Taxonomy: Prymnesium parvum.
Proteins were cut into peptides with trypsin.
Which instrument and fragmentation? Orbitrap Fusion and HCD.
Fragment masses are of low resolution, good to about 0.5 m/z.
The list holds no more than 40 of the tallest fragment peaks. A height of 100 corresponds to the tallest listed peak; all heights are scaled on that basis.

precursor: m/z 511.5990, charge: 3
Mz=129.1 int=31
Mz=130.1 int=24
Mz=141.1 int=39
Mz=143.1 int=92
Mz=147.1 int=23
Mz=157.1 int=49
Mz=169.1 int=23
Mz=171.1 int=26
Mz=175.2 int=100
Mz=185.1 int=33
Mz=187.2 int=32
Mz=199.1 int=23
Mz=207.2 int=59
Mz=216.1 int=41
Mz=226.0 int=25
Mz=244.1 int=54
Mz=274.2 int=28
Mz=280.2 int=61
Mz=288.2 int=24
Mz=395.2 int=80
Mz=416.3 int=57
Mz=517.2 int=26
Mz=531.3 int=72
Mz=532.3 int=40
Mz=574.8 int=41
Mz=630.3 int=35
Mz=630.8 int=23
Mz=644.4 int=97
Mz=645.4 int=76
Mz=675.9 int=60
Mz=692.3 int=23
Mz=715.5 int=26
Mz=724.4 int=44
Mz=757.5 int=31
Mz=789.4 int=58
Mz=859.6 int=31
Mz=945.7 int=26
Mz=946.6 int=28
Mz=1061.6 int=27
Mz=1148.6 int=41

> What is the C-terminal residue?
Arginine, i.e. R.

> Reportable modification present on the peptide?
No, nothing to report.

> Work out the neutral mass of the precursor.
With 1.00728 as the proton mass, (m/z − 1.00728) × 3 = 1531.775 Da.

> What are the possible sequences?
AANESDSTILDKLR, very strong, 99%

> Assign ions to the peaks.
b2 (143.1) | y1-18 (157.1) | y1 (175.2) | y2 (288.2) | y3 (416.3) | y4 (531.3) | y10(2+) (574.8) | y5 (644.4) | y6 (757.5) | y8 (945.7)

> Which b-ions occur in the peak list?
b2.